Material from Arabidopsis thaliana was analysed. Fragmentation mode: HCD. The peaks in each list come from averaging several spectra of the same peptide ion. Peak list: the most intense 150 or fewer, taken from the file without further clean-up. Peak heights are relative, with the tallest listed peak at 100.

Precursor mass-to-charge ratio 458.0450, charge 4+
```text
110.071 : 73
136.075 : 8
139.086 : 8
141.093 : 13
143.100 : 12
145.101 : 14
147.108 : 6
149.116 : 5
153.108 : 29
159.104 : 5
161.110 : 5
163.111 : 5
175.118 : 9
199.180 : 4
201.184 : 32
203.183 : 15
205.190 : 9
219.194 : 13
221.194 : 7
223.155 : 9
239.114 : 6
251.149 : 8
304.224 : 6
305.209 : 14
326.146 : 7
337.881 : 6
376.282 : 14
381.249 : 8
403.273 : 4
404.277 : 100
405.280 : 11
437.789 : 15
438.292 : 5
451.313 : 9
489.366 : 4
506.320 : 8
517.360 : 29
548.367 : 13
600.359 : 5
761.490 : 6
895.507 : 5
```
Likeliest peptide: (+304.21)-VILSTHLGRPK(+304.21), probability 0.99
PTMs: an iTRAQ 8-plex tag on the N-terminus and an iTRAQ 8-plex tag on K11; Calculated monoisotopic mass: 1828.1508 Da; Intensity explained: 62%; Backbone bonds with an ion: 8 of 10; Stretches of unproven order: S4-T5, G8-R9
Labelled peaks: 110.07 H immonium; 223.16 HL-CO internal; 239.11 TH internal; 251.15 HL internal; 305.21 tag ion; 326.15 STH internal; 337.88 y(6)(3+); 376.28 a(1); 381.25 y(4)(2+); 404.28 b(1); 405.28 b(1) isotope; 437.79 y(5)(2+); 438.29 y(5)(2+) isotope; 451.31 y(1); 489.37 a(2); 506.32 y(6)(2+); 517.36 b(2); 548.37 y(2); 600.36 y(8)(2+); 761.49 y(4)